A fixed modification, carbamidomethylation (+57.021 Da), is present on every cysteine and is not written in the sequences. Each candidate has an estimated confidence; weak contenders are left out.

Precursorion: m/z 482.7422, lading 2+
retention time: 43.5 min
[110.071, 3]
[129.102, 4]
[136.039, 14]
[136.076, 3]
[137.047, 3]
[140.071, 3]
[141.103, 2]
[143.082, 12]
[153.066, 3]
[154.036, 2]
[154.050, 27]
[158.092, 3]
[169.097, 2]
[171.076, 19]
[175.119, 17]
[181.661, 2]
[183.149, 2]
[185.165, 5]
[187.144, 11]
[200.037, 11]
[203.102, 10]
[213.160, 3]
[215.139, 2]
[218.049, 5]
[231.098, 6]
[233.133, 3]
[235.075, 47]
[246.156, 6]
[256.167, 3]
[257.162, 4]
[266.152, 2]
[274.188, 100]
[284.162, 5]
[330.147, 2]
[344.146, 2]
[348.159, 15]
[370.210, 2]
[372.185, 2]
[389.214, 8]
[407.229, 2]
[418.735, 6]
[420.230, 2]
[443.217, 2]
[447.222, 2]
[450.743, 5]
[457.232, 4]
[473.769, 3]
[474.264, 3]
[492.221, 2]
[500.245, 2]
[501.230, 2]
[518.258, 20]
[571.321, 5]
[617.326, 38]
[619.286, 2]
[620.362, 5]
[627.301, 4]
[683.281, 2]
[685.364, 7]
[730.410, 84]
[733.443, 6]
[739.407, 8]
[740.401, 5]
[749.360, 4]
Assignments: y2 274.188 | y6 730.410 | b2 235.075 | y5 617.326 | y4 518.258 | b2-64 171.076 | y1 175.119 | b3 348.159 | y3 389.214 | b3-64 284.162 | precursor-64^2 450.743 | int LV-28 185.165 | int LVED 457.232 | b6-64 627.301 | y2-17 257.162 | y1-17 158.092 | int LV 213.160 | b3-18 330.147 | int VED 344.146 | y3-17 372.185 | int VEDV 443.217 | y4-18 500.245 | y4-17 501.230
Peptide matches:
1) SM[Oxidation]LVEDVR (99%)
Modifications: oxidation on M2
Bond coverage: 6 of 7
Protein match: Glycogen phosphorylase (glgP, P9WMW1)
Protein positions: 474-481
Species: Mycobacterium tuberculosis
Neutral mass: 963.470 Da

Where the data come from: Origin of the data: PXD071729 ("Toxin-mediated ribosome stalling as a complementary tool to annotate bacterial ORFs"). Species sampled: Mycobacterium tuberculosis H37Rv. Digestion was done with trypsin. Acquisition instrument: Orbitrap Eclipse.